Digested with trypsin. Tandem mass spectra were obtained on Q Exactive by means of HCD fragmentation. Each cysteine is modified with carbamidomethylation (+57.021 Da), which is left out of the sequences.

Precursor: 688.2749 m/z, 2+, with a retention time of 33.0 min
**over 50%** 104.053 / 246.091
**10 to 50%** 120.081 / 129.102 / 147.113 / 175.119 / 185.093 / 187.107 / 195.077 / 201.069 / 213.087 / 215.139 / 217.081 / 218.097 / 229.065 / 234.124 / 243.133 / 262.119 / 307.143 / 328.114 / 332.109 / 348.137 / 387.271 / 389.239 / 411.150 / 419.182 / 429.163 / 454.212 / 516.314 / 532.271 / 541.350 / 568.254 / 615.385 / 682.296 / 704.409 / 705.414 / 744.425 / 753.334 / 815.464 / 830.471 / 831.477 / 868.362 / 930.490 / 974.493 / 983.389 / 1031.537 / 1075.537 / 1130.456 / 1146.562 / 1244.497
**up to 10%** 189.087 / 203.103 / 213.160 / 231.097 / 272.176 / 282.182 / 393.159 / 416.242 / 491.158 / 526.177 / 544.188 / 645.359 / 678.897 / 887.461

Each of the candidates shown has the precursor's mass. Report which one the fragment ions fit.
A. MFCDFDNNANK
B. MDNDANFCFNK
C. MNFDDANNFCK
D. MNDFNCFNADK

Answer: C

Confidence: 0.99
Interpreted peaks: b2 = 246.091; imm. M = 104.053; y9 = 1130.456; y8 = 983.389; y2 = 307.143; y7 = 868.362; y1-H2O = 129.102; b2-NH3 = 229.065; imm. F = 120.081; y6 = 753.334; y5 = 682.296; y3 = 454.212; y1 = 147.113; internal-NF-CO = 234.124; y4 = 568.254; y10 = 1244.497; internal-NF = 262.119; a2 = 218.097; b3 = 393.159; b4-NH3 = 491.158
Probably mixed in: ETDTDAEVELVR (2+), giving y1 = 175.119; b2 = 231.097; y3 = 387.271; y4 = 516.314; y5 = 615.385; y6 = 744.425; y7 = 815.464; y8 = 930.490; y9 = 1031.537; y10 = 1146.562